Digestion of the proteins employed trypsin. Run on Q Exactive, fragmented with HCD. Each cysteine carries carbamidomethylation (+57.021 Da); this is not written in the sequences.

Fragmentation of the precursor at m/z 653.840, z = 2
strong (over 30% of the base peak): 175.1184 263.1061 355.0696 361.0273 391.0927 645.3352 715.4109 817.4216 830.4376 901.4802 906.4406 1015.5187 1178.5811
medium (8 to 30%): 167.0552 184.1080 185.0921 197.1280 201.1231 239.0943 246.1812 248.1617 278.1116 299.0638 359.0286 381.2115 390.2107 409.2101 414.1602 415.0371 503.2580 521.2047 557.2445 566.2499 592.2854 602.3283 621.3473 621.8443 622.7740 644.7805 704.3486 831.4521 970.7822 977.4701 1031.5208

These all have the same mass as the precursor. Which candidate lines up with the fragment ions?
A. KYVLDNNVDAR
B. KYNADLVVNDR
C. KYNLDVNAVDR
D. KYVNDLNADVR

Candidate B.

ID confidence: 99%
Fragment annotation: 1015.5187 y9+; 1178.5811 y10+; 830.4376 y7+; 901.4802 y8+; 715.4109 y6+; 175.1184 y1+; 645.3352 p-NH3++; 602.3283 y5+; 503.2580 y4+